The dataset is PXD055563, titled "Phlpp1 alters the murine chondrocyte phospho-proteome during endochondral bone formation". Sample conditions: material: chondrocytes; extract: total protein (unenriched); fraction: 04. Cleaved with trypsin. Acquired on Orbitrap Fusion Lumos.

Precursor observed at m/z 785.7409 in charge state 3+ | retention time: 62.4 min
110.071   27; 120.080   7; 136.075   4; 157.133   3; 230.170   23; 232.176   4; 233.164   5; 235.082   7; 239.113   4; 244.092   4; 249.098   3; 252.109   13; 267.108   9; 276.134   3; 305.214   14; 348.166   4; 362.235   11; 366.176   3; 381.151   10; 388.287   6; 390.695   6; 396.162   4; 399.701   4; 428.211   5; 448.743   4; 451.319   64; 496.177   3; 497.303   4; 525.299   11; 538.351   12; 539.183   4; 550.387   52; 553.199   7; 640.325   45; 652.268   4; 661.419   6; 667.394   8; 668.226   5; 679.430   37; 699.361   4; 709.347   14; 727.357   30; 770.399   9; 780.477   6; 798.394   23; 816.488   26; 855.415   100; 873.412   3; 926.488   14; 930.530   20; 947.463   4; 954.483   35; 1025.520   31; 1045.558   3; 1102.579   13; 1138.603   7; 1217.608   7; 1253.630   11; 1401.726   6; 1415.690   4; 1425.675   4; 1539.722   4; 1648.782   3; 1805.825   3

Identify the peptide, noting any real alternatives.
[TMTpro]-GYDSAGVAIDGN[Deamidated]NHEVK[TMTpro]
Posterior probability: 0.98

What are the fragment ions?
110.07 is imm(H) | 136.08 is imm(Y) | 239.11 is int(HE-CO) | 249.10 is int(HE-H2O) | 252.11 is int(NH) | 267.11 is int(HE) | 305.21 is tag ion | 348.17 is int(HEV-H2O) | 362.24 is b1 | 366.18 is int(HEV) | 381.15 is int(NHE) | 451.32 is y1 | 496.18 is int(N[Deamidated]NHE) | 497.30 is a2 | 525.30 is b2 | 550.39 is y2 | 640.33 is b3 | 661.42 is y3-H2O | 679.43 is y3 | 699.36 is a4 | 709.35 is b4-H2O | 727.36 is b4 | 770.40 is y12-H2O^2 | 798.39 is b5 | 816.49 is y4 | 855.42 is b6 | 926.49 is a7 | 930.53 is y5 | 954.48 is b7 | 1025.52 is b8 | 1045.56 is y6 | 1102.58 is y7 | 1138.60 is b9 | 1217.61 is y8 | 1253.63 is b10 | 1401.73 is y10 | 1425.68 is b12 | 1539.72 is b13 | 1805.83 is b15

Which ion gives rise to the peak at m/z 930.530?
Peak m/z 930.530 -> y5: the last 5 residues (NHEVK), charge 1+.

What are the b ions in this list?
b1, b2, b3, b4, b5, b6, b7, b8, b9, b10, b12, b13 and b15.